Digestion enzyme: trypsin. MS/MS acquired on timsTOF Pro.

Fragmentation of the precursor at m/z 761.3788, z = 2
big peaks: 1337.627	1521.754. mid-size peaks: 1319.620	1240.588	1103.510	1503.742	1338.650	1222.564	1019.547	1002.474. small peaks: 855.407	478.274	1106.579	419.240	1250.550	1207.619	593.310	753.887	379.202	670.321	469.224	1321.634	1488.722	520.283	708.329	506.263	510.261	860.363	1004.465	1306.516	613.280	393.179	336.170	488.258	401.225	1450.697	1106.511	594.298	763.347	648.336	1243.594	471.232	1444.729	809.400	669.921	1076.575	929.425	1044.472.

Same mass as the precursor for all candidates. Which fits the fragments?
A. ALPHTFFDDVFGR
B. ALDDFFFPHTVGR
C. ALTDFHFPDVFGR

The answer is A. b and y ions matched to peaks: 13 for A, 2 for B and 6 for C.

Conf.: high, 99%
Assigned peaks:
379.202	y3 +FGR
478.274	y4 +V
593.310	y5 +D
708.329	y6 +D
855.407	y7 +F
1002.474	y8 +F
1103.510	y9 +T
1240.588	y10 +H
1337.627	y11 +P
1450.697	y12 +L
419.240	b4
520.283	b5 +T
1044.472	b9
1222.564	y10-H2O
1319.620	y11-H2O
401.225	b4-H2O